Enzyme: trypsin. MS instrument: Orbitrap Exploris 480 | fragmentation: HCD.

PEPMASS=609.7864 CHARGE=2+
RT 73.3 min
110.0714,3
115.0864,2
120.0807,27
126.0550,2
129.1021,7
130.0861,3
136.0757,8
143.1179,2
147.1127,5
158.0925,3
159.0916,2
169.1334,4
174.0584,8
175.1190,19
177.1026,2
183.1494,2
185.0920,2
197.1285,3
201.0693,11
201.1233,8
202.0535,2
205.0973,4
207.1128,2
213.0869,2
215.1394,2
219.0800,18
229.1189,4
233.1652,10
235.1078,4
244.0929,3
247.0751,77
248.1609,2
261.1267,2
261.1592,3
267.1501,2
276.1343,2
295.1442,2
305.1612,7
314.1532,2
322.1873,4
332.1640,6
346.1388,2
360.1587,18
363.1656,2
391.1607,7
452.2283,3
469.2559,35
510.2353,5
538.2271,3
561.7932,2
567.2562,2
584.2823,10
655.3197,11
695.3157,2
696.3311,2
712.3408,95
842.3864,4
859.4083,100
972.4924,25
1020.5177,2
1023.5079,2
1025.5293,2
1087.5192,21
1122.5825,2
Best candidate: MDIFGADFFR
Chance of being right: 99%
Other candidates: none close
Modifications: none; Monoisotopic mass: 1217.5539 Da; Error: +3.5 ppm; Intensity explained: 84%; Measured neutral mass: 1217.558 Da
Identified fragments:
120.0807  imm. F
158.0925  y1-NH3
175.1190  y1
177.1026  int(FG-CO)
201.1233  int(DI-CO)
205.0973  int(FG)
219.0800  a2
229.1189  int(DI)
233.1652  int(IF-CO)
244.0929  int(GAD)
247.0751  b2
261.1592  int(IF)
267.1501  int(FF-CO)
276.1343  int(FGA)
295.1442  int(FF)
305.1612  y2-NH3
322.1873  y2
332.1640  a3
360.1587  b3
391.1607  int(FGAD)
452.2283  y3-NH3
469.2559  y3
567.2562  y4-NH3
584.2823  y4
655.3197  y5
695.3157  y6-NH3
712.3408  y6
842.3864  y7-NH3
859.4083  y7
972.4924  y8
1087.5192  y9